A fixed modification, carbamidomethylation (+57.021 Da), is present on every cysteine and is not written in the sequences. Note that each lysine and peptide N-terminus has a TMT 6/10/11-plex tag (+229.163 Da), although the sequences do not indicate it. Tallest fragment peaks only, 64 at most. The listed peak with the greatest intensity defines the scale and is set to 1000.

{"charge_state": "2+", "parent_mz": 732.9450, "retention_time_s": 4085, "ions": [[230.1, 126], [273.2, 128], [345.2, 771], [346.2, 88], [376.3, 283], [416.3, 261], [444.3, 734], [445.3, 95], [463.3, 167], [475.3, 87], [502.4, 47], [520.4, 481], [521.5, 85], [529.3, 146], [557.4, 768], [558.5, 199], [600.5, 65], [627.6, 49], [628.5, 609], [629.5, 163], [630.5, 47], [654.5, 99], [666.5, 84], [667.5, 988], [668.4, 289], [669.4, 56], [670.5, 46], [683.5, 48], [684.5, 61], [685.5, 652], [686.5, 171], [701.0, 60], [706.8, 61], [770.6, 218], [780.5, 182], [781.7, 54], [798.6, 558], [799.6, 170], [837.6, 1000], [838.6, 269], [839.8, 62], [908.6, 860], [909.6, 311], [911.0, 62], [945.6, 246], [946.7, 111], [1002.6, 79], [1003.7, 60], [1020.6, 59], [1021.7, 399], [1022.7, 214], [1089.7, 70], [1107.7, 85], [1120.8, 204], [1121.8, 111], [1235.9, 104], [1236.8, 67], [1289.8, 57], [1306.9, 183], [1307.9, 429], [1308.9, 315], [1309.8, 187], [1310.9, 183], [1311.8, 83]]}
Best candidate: DVLAGIFGSK
Estimated probability: 99%
Formula: C62[13C]8H115N13[15N]2O18; Calculated mass: 1463.8754 Da; Precursor error: +0.1 ppm; Matched intensity: 80%; Backbone bonds with an ion: 9 of 9; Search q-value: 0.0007; Neutral mass: 1463.875 Da; Order not fixed by the main ion series: none
Peak annotations: 837.6 (y6) | 667.5 (y4) | 908.6 (y7) | 345.2 (b1) | 557.4 (b3) | 444.3 (b2) | 685.5 (b5) | 628.5 (b4) | 798.6 (b6) | 520.4 (y3) | 1021.7 (y8) | 909.6 (y7 isotope) | 668.4 (y4 isotope) | 376.3 (y1) | 838.6 (y6 isotope) | 416.3 (a2) | 945.6 (b7) | 770.6 (a6) | 1022.7 (y8 isotope) | 1120.8 (y9) | 558.5 (b3 isotope) | 780.5 (y5) | 686.5 (b5 isotope) | 799.6 (b6 isotope) | 463.3 (y2) | 629.5 (b4 isotope) | 529.3 (a3) | 1121.8 (y9 isotope) | 946.7 (b7 isotope) | 445.3 (b2 isotope) | 521.5 (y3 isotope) | 1002.6 (b8) | 1089.7 (b9) | 600.5 (a4) | 781.7 (y5 isotope)

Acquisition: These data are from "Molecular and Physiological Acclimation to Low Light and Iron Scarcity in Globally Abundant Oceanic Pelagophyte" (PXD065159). Material from Pelagomonas calceolata was analysed. Cell pellets lysed, proteins reduced, alkylated, trypsin digested, C18 desalted, TMT10plex labelled with pooled reference channels, five sets fractionated by high-pH C18 and analysed on an LTQ Orbitrap Velos. Conditions of this sample: strain: CCMP1756; material: cells; medium: Aquil synthetic seawater; mixed conditions: iron replete, deplete and resupply at high and low light, day and night, plus pooled reference; fraction: 3. Cleavage enzyme: trypsin. Note that the data were acquired on LTQ Orbitrap Velos with CID fragmentation. Fragment tolerance: 0.5 m/z.